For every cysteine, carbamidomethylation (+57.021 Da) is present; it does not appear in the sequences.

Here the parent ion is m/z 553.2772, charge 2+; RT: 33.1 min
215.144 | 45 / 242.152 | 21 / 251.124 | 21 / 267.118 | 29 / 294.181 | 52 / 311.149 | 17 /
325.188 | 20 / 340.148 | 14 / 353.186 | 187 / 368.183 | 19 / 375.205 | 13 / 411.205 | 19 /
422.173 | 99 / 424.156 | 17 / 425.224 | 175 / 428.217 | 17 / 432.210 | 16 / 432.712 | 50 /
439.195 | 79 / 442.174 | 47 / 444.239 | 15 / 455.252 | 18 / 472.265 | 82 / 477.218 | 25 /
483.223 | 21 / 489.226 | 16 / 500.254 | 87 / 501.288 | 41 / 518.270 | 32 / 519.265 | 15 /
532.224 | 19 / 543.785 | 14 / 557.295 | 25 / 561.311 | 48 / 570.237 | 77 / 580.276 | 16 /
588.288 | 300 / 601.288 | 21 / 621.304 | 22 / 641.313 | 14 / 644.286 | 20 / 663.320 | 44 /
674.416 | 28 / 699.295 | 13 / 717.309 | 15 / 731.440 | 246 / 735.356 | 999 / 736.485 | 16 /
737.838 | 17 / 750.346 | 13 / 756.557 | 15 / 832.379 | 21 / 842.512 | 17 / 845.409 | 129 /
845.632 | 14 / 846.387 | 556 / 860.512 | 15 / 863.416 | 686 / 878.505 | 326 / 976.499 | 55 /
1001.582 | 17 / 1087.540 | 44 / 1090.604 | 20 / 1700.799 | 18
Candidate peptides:
1. ELQFYMFK	99%
Modified residues: none
Molecular formula: C54H76N10O13S
Calculated mass: 1104.5314 Da
Precursor error: +7.6 ppm
Matched intensity: 63%
Protein match: D-threonine aldolase (AM587_10010820, W2G5I8)
Organism: Phytophthora nicotianae
Fragment annotation:
- internal LQ, 242.152
- y2, 294.181
- b3-H2O, 353.186
- y5²⁺, 368.183
- y3, 425.224
- y6²⁺, 432.210
- b4-H2O, 500.254
- internal QFYM, 570.237
- y4, 588.288
- b5-H2O, 663.320
- y5, 735.356
- y6-NH3, 846.387
- y6, 863.416
- y7, 976.499

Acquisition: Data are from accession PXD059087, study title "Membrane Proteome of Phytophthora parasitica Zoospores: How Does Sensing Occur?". The sample is from Phytophthora nicotianae. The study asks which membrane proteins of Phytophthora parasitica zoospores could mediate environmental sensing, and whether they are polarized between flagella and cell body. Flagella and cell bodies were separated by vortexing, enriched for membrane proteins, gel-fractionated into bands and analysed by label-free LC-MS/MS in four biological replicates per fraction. Sample conditions: material: zoospore flagella membrane fraction; time: zoospore stage; medium: V8 liquid medium, then 2% water agar for 7 days, zoospores released in water; extract: membrane-enriched (Mem-PER), SDS-PAGE gel band in-gel tryptic digest. Protein digestion was performed with trypsin. Data acquired on timsTOF Pro.